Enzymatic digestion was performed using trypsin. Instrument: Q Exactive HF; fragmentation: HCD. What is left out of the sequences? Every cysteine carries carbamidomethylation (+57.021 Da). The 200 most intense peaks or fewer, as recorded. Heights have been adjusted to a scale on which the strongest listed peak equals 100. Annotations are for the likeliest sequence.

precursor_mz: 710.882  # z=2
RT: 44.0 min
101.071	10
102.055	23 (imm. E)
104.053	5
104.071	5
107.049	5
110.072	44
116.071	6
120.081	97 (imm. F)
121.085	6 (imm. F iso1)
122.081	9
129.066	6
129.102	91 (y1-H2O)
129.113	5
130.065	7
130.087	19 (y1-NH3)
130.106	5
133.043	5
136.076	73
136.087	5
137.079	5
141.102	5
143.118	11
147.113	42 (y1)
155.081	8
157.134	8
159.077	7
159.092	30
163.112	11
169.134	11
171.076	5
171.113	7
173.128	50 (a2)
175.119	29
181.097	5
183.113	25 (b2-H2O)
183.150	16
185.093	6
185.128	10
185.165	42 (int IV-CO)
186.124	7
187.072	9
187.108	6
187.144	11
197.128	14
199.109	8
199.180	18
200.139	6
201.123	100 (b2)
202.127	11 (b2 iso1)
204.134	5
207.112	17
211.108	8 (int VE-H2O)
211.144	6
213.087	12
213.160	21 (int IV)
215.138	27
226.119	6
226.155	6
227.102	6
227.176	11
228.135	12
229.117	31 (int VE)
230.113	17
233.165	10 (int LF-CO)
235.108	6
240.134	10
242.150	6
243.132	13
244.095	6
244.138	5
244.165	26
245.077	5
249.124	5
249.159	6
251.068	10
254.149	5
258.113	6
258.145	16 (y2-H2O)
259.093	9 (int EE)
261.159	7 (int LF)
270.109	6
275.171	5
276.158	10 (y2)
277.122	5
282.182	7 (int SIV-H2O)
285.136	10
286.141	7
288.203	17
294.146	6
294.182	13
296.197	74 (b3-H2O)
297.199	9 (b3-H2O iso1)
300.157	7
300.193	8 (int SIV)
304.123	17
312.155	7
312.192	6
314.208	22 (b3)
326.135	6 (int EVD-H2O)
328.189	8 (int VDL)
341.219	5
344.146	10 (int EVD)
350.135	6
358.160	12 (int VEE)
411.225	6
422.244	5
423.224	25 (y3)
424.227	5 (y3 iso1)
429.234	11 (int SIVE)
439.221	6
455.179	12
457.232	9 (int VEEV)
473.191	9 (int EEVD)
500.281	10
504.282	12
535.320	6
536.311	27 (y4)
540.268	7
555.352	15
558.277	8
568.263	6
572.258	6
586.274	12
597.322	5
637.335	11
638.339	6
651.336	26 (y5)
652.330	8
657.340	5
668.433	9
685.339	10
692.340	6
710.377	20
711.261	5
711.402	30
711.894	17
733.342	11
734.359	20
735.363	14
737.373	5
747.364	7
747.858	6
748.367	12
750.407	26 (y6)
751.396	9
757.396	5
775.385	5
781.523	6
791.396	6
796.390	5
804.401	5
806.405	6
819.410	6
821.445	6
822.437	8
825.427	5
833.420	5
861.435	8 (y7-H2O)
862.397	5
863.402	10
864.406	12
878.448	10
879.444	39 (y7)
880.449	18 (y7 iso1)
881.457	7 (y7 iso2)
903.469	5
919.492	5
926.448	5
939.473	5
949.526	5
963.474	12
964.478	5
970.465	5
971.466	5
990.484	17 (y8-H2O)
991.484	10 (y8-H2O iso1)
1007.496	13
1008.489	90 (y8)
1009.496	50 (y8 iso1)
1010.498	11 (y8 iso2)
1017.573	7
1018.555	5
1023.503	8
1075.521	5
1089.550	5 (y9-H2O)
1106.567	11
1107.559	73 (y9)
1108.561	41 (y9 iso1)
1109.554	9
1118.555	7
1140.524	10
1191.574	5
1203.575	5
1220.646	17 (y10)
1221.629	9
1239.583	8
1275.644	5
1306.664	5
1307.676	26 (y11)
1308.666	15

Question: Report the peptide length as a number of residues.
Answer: The peptide is 12 residues long.

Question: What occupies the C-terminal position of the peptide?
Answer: Lysine [K].

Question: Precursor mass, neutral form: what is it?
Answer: 1419.749 Da, where the mass equals 2 times (m/z − 1.00728).

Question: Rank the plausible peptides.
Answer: ISIVEEVDLFQ(+0.98)K
Certainty: 0.99

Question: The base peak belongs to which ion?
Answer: Ion: b2. m/z: 201.123. Corresponds to the first 2 residues (IS), charge 1+.